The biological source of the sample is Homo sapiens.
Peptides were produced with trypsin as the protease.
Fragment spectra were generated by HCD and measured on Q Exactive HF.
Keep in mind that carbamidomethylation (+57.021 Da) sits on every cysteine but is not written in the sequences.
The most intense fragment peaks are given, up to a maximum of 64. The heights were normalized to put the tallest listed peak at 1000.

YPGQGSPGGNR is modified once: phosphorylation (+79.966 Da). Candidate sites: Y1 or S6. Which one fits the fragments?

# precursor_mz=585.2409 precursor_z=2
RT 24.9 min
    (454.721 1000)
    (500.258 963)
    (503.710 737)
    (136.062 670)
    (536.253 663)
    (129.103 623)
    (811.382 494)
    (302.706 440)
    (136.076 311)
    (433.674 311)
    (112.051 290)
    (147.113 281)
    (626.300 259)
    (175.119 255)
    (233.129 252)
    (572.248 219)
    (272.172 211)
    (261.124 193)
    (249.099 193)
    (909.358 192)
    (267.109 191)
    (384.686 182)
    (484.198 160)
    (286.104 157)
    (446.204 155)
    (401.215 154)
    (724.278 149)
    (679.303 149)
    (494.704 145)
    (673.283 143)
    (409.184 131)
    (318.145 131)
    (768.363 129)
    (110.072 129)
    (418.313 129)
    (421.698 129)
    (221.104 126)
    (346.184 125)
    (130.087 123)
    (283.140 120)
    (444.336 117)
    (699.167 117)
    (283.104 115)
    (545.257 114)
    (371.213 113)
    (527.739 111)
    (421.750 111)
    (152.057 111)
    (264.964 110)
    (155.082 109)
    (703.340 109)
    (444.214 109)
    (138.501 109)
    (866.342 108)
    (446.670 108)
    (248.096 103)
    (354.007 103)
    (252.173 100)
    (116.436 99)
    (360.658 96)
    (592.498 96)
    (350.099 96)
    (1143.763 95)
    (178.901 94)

The modified residue is S6: YPGQGS[Phospho]PGGNR. Compatible with b2 at 261.124, y10^2 at 503.710 and y9 at 909.358: S6. Not compatible: Y1.

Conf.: 99%
Identified fragments:
175.119,y1
346.184,y3
500.258,y5
724.278,y7
909.358,y9
503.710,y10^2
261.124,b2
318.145,b3
446.204,b4
626.300,y7-98
811.382,y9-98
446.670,y9-17^2
454.721,y10-98^2
494.704,y10-18^2
572.248,b6-98
233.129,a2
536.253,precursor-98^2
155.082,int. PG
283.140,int. PGQ
136.076,imm. Y